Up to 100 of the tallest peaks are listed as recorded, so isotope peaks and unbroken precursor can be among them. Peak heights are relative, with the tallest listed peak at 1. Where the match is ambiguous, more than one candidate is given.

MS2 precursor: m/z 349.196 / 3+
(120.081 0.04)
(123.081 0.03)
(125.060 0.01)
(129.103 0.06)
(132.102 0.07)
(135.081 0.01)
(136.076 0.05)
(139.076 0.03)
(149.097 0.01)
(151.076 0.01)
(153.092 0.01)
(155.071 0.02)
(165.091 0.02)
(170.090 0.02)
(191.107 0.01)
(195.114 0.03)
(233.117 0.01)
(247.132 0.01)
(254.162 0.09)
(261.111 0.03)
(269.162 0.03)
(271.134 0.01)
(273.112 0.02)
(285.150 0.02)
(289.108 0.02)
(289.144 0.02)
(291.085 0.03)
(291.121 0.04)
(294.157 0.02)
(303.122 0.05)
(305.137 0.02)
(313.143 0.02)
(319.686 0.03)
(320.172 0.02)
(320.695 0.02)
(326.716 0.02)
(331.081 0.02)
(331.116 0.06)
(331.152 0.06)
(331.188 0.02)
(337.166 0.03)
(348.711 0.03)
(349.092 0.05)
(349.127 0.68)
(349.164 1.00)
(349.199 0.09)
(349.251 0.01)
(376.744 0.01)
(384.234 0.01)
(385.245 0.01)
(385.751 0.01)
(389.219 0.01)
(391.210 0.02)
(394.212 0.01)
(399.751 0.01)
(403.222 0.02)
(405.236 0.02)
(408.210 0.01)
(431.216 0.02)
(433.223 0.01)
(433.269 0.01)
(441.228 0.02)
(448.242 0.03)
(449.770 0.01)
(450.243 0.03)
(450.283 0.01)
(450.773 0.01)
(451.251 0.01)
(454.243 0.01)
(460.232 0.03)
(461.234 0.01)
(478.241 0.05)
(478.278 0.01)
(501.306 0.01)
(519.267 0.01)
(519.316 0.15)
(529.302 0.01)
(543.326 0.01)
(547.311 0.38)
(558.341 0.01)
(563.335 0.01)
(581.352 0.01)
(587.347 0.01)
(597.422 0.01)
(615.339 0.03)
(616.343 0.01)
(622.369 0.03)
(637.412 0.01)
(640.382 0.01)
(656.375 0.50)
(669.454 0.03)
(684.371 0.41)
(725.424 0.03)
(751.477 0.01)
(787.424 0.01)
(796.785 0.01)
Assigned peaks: y1 +L (132.10); b2 +RP (254.16); b4 +HG (448.24); b5 +V (547.31); b6 +H (684.37); b7²⁺ +M (408.21); b4-NH3 (431.22); b5-H2O (529.30); a5 (519.32); a6 (656.38); prec³⁺ (349.20); HGV internal (294.16); PHGV internal (391.21)
Suggested sequence: RPHGVHMVL
How sure: very high, 99%
Modifications: none; Elemental formula: C46H76N16O10S; Calculated mass: 1044.5651 Da; Bond coverage: 6 of 8; From protein: Epithelial splicing regulatory protein 2 (ESRP2, Q9H6T0); Taxon: Homo sapiens

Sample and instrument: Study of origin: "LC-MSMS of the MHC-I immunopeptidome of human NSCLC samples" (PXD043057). Sample source (organism): Homo sapiens. The sample: material: lung tumor tissue; clinical group: non-small cell lung carcinoma; extract: MHC class I immunoprecipitation (W6/32), eluted peptides. Proteolytic digestion was not part of the sample preparation. The spectra were recorded on orbitrap.